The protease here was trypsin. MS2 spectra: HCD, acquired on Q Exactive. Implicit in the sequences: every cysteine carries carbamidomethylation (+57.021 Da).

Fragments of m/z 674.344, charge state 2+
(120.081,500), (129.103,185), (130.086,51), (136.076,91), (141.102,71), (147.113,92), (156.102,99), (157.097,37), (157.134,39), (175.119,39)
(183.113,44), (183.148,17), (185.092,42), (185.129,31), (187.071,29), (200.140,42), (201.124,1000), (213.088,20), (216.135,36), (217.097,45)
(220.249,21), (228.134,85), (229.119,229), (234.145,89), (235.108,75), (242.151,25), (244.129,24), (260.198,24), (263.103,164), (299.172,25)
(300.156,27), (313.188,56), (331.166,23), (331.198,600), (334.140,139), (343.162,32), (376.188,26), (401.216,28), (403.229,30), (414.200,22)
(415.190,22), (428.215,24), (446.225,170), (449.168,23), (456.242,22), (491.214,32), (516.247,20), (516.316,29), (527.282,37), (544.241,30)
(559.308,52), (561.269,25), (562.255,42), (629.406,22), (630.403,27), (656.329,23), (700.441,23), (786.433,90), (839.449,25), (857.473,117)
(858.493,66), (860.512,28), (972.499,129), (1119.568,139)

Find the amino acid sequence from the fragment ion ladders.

The precursor sits at m/z 674.344 with charge 2+, so the neutral mass is 1346.673 Da.

y series, C-terminal residue first, counted from water plus a proton (19.018):
y1 147.113: +128.095 = K
y2 234.145: +87.032 = S
y3 331.198: +97.053 = P
y4 446.225: +115.027 = D
y5 559.308: +113.083 = L/I
y7 786.433: +227.125 = possibly A + R, or L/I + N, or Q + V (order not shown)
y8 857.473: +71.040 = A
y9 972.499: +115.026 = D
y10 1119.568: +147.069 = F
Delta mass, final y ion to intact peptide (MH+): 228.11 = possibly D + L/I, or E + V, or M + P (order not shown)

Reading from the N-terminal end, the b series starts at a proton (1.007):
b2 229.119: +228.112 = possibly D + L/I, or E + V, or M + P (order not shown)
b3 376.188: +147.069 = F
b4 491.214: +115.026 = D
b5 562.255: +71.041 = A

What the steps support is <228.112>FDA<227.125>LDPSK; they leave the rest open. Each L may be isoleucine.

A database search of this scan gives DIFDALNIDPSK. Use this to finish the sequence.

Gap 228.112 -> DI (228.111)
Gap 227.125 -> LN (227.127)
Its calculated mass is 1346.672 Da, and the precursor gives 1346.673.

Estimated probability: 0.99
Peak assignments: 120.081 = imm. F, 129.103 = y1-H2O, 130.086 = y1-NH3, 147.113 = y1, 157.097 = internal PS-CO, 157.134 = internal AL-CO, 185.092 = internal PS, 185.129 = internal AL, 187.071 = internal DA, 200.140 = internal LN-CO, 201.124 = a2, 213.088 = internal DP, 216.135 = y2-H2O, 228.134 = internal LN, 229.119 = b2, 234.145 = y2, 235.108 = internal FD-CO, 263.103 = internal FD, 299.172 = internal ALN, 300.156 = internal DAL, 313.188 = y3-H2O, 331.198 = y3, 334.140 = internal FDA, 343.162 = internal NID, 376.188 = b3, 414.200 = internal DALN, 428.215 = y4-H2O, 446.225 = y4, 456.242 = internal LNID, 491.214 = b4, 544.241 = b5-H2O, 559.308 = y5, 562.255 = b5, 656.329 = y6-NH3, 786.433 = y7, 857.473 = y8, 972.499 = y9, 1119.568 = y10